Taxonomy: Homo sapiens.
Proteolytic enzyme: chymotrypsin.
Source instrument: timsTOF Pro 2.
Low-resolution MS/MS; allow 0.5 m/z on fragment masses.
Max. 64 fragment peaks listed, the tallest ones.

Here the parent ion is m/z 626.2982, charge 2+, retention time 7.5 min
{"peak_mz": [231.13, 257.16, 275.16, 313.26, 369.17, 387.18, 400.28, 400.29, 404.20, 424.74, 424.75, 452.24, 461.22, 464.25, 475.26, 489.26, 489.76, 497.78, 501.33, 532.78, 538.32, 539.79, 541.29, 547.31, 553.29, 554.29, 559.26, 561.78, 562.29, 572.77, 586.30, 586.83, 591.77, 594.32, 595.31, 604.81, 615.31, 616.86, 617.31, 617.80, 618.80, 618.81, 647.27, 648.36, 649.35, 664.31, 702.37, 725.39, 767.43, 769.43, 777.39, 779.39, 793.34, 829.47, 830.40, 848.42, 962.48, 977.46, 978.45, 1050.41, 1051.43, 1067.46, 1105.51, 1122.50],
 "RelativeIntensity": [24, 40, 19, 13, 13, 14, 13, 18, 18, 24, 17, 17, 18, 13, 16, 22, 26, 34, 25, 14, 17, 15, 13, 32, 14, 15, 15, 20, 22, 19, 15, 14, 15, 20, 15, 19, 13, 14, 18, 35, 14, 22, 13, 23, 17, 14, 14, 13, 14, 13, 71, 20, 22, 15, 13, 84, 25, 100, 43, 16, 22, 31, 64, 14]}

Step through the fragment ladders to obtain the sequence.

The precursor sits at m/z 626.2982 with charge 2+, so the neutral mass is 1250.582 Da.

y ladder, starting at 19.018 for water plus a proton, read from the C-terminus:
y2 275.16: +256.14 = perhaps K/Q + K/Q
y3 404.20: +129.04 = E
y4 475.26: +71.06 = A
y? 1067.46: +592.20 = an open gap
MH+ exceeds the last y ion by 184.13, corresponding to maybe A + L/I, or P + S; order not shown

b ions: N-terminus first, starting mass one proton (1.007):
b? 313.26: +312.25 = perhaps R + R
b? 400.29: +87.03 = S
b? 547.31: +147.02 = perhaps F, or M(+15.99)
b? 648.36: +101.05 = T
b? 777.39: +129.03 = E
b? 848.42: +71.03 = A
b? 977.46: +129.04 = E
b? 1105.51: +128.05 = K/Q
The whole peptide (MH+ - H2O) lies 128.07 above the last b ion, matching K/Q

b 313.26 plus y 1067.46 differs from the neutral mass plus two protons by 128.12 = K/Q

Putting the steps together: <184.13>(K/Q)S<147.02>TEAE(K/Q)(K/Q). This is not a full sequence.

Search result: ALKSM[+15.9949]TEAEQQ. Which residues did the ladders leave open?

AL accounts for the 184.13 gap (calc. 184.121).
M[+15.9949] accounts for the 147.02 gap (calc. 147.035).
Its calculated mass is 1250.581 Da, and the precursor gives 1250.582.

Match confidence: high
Assignments: 275.16 (y2); 404.20 (y3); 475.26 (y4); 1067.46 (y9); 313.26 (b3); 400.29 (b4); 547.31 (b5); 648.36 (b6); 777.39 (b7); 848.42 (b8); 977.46 (b9); 1105.51 (b10); 257.16 (y2-H2O); 387.18 (y3-NH3); 1050.41 (y9-NH3); 617.31 (precursor-H2O++); 978.45 (b9 isotope)